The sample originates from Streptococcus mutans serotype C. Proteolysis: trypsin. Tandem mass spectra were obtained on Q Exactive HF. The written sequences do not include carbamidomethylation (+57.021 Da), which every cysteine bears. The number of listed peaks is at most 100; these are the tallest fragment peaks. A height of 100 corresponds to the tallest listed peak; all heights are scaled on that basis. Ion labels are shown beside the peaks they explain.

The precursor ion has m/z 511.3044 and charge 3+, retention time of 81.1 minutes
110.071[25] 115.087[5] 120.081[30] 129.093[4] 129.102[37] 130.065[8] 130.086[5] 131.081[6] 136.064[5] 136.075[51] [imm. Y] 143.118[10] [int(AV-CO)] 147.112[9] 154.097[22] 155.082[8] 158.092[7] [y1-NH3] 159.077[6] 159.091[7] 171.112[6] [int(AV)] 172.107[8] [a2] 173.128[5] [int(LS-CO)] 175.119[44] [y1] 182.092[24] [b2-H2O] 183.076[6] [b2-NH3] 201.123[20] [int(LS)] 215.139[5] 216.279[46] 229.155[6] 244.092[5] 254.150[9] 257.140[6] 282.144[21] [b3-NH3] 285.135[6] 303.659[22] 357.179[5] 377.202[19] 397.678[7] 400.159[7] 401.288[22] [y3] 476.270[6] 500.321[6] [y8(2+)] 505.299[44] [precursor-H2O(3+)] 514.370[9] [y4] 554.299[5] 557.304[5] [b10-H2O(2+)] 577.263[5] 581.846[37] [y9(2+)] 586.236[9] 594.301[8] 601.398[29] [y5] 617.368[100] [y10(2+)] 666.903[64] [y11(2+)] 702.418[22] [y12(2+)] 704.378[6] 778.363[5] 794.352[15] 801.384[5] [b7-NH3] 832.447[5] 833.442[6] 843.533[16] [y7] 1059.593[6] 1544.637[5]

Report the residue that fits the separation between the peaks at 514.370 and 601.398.
That is a gap of 87.028, so it matches serine (S) (residue mass 87.032).

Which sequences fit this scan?
  QAVAYRELSLLLR, very strong
Probable co-eluting peptide: HFDWLGADIVTEK (3+, m/z 510.92): y1 147.112, b2 285.135, y3 377.202, b3 400.159, y4 476.270, b4 586.236, y6 704.378